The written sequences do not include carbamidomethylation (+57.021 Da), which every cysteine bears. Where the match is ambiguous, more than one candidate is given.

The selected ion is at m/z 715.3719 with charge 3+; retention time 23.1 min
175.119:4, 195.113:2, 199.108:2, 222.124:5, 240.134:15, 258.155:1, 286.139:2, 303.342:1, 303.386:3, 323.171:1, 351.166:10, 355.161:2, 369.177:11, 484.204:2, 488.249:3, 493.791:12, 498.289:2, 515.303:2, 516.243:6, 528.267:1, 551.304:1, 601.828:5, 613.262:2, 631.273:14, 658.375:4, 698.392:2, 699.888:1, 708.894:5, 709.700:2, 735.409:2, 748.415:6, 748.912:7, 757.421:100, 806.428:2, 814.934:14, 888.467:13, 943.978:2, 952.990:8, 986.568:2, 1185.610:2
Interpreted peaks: {"175.119": "y1", "199.108": "internal-PT", "222.124": "b2-H2O", "240.134": "b2", "258.155": "y4++", "351.166": "b3-H2O", "369.177": "b3", "488.249": "a4", "493.791": "y9++", "515.303": "y4", "516.243": "b4", "528.267": "internal-PTITD", "551.304": "y10++", "601.828": "y11++", "613.262": "b5-H2O", "631.273": "b5", "658.375": "y12++", "698.392": "y6-NH3", "699.888": "y13-H2O++", "708.894": "y13++", "709.700": "prec-NH3+++", "748.415": "y14-H2O++", "748.912": "y14-NH3++", "757.421": "y14++", "806.428": "y15-NH3++", "814.934": "y15++", "888.467": "y16++", "943.978": "y17-H2O++", "952.990": "y17++", "986.568": "y9"}
Best match: (-17.03)-QKEFDPTITDASLSLPSRR
Match confidence: very strong
Molecular formula: C93H150N26O32; Theoretical neutral mass: 2143.0909 Da; Precursor error: +1.4 ppm; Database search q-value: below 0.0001; Measured neutral mass: 2143.094 Da; Stretches of unproven order: Q1-K2, A11-L15, P16-R18

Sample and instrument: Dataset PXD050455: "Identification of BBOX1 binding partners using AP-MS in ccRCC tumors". The sample under study is from Homo sapiens. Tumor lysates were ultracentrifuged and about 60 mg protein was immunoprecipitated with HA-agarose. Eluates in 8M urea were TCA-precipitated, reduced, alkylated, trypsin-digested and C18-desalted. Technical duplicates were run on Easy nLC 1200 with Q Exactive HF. Experimental condition: material: cell-derived xenograft tumor; extract: HA-agarose immunoprecipitate, tryptic digest. Proteins were proteolysed with trypsin. Run on Q Exactive HF, fragmented with HCD.